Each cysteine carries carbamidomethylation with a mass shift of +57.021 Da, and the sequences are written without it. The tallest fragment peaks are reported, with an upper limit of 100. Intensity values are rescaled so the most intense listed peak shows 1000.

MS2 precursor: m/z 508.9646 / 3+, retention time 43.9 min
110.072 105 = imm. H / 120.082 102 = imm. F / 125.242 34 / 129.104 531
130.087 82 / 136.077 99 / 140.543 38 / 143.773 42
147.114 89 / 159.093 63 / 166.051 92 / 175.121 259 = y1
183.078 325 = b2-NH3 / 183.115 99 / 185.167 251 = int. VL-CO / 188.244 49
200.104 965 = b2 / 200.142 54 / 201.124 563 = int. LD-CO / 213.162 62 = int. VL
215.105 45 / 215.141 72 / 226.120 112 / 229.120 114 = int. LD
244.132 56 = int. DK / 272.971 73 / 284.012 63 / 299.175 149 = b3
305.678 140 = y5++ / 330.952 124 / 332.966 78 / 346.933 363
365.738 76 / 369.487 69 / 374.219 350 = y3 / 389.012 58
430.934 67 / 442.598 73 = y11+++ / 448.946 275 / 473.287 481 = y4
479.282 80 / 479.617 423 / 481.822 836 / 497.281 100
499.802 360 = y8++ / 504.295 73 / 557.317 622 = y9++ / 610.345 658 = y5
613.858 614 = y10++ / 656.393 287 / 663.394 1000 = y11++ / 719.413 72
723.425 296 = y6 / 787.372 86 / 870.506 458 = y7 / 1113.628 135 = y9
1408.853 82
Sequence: AQVLDKFIHVAQR, near certain, 99%
PTMs: none; Explained intensity: 63%; Backbone bonds with an ion: 10 of 12; Protein match: RAS guanyl-releasing protein 4 (RASGRP4, Q8TDF6); Location: 268-280; Species: Homo sapiens

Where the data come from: Organism: Homo sapiens. The peptides come from proteins digested with trypsin. Ion dissociation was performed by HCD.